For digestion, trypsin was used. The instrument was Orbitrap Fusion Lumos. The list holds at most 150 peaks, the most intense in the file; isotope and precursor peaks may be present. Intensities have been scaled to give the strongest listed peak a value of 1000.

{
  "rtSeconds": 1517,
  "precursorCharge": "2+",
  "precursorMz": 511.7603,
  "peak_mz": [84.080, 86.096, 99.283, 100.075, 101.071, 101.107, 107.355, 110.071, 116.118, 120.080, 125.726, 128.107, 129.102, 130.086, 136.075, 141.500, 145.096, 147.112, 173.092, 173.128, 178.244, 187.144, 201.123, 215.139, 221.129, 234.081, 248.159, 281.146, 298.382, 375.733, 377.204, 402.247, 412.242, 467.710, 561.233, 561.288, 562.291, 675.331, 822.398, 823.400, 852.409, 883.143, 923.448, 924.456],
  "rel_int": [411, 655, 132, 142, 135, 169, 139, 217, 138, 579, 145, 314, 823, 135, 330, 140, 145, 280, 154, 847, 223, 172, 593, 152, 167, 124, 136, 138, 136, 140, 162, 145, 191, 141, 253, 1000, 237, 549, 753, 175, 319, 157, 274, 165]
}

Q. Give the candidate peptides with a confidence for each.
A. VTFNPSETK, 0.99

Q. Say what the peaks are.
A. 147.112 y1 +K, 248.159 y2 +T, 377.204 y3 +E, 561.288 y5 +PS, 281.146 y5++, 675.331 y6 +N, 822.398 y7 +F, 923.448 y8 +T, 201.123 b2 +VT, 129.102 y1-H2O, 130.086 y1-NH3, 173.128 a2, 84.080 imm K-NH3, 101.107 imm K, 120.080 imm F, 562.291 y5 iso1, 823.400 y7 iso1, 924.456 y8 iso1